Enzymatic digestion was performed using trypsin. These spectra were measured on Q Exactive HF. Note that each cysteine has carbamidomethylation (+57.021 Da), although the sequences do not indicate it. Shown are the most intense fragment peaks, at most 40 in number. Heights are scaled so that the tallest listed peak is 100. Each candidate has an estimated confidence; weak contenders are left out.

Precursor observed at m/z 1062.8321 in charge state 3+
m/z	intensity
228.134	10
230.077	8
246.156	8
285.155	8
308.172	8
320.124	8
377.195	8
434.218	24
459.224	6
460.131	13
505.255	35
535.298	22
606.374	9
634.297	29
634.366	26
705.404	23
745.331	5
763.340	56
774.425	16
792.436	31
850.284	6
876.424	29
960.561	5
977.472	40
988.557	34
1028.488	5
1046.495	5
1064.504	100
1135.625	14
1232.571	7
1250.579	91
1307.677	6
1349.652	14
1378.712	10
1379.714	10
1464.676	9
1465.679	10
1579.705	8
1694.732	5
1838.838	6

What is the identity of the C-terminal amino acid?
R = arginine.

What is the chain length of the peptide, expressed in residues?
30 residues.

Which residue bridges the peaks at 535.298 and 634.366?
Gap of 99.068 observed, consistent with residue mass 99.068 for valine (V).

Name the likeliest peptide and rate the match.
NLGIHVASPVFDGANDDDVWSTIEEAGMAR
ID confidence: 99%
Close rivals: none found

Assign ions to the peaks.
246.156: y2, 377.195: y3, 434.218: y4, 505.255: y5, 634.297: y6, 763.340: y7, 876.424: y8, 977.472: y9, 1064.504: y10, 1250.579: y11, 1349.652: y12, 1464.676: y13, 1579.705: y14, 1694.732: y15, 228.134: b2, 285.155: b3, 535.298: b5, 634.366: b6, 705.404: b7, 792.436: b8, 988.557: b10, 1135.625: b11, 1307.677: b13, 1378.712: b14, 745.331: y7-H2O, 1046.495: y10-H2O, 1232.571: y11-H2O, 774.425: b8-H2O, 606.374: a6, 960.561: a10, 230.077: int(ND), 308.172: int(GIH), 320.124: int(FDG), 459.224: int(PVFD), 460.131: int(NDDD), 1379.714: b14 13C, 1465.679: y13 13C

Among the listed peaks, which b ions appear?
b2, b3, b5, b6, b7, b8, b10, b11, b13 and b14.

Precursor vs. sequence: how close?
Since the calculated m/z is 1062.8314, the error works out to +0.7 ppm.

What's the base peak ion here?
The signal at m/z 1064.504 corresponds to y10, namely the last 10 residues (STIEEAGMAR), charge 1+.

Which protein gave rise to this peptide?
DNA-directed RNA polymerase subunit beta (rpoB, Q932F8), residues 982 to 1011.